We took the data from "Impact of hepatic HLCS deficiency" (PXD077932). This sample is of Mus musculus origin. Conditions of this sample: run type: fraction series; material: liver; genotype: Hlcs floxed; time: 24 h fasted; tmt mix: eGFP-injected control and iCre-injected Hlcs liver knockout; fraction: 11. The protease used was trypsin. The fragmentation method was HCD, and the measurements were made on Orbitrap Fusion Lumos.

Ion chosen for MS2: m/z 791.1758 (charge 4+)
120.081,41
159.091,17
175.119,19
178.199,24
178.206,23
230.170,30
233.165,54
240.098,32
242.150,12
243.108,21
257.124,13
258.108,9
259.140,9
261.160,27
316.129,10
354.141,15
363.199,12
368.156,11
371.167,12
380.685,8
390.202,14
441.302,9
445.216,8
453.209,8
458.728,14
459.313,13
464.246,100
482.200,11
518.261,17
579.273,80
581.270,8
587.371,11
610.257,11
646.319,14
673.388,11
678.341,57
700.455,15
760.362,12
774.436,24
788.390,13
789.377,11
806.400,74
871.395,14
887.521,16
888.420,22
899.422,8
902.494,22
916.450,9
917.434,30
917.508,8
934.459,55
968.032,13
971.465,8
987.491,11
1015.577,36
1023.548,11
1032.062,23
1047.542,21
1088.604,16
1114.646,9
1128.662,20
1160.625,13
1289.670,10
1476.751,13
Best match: FLEQQNQVLQTK[TMT6plex]WELLQQVDTSTR - 99%
Chemical formula: C137[13C]4H226N37[15N]O44 | Calculated monoisotopic mass: 3160.6720 Da | Explained intensity: 75% | Cleavages seen: 17 of 23 | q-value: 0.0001 | Organism: Homo sapiens | Observed mass: 3160.674 Da | Residues the ladder does not order: F1-L2, L9-W13, S22-T23
Annotation: 464.25: y4, 579.27: y5, 806.40: y7, 678.34: y6, 934.46: y8, 233.17: a2, 120.08: imm. F, 240.10: internal EQ-H2O, 917.43: y8-NH3, 230.17: tag ion, 261.16: b2, 774.44: internal TK[TMT6plex]WE, 888.42: b7, 243.11: internal QN, 1047.54: y9, 175.12: y1, 518.26: b4, 159.09: imm. W, 700.46: internal LQTK[TMT6plex], 390.20: b3, 871.40: b7-NH3, 458.73: y8-H2O(2+), 646.32: b5, 1160.63: y10, 788.39: y7-H2O, 459.31: internal TK[TMT6plex], 257.12: internal QQ, 363.20: y3, 371.17: internal QQN, 760.36: b6, 242.15: internal LQ, 987.49: b8, 789.38: y7-NH3, 587.37: internal QTK[TMT6plex], 673.39: internal K[TMT6plex]WE, 1289.67: y11, 316.13: internal WE, 259.14: y2-NH3, 916.45: y8-H2O, 258.11: internal EQ, 441.30: internal TK[TMT6plex]-H2O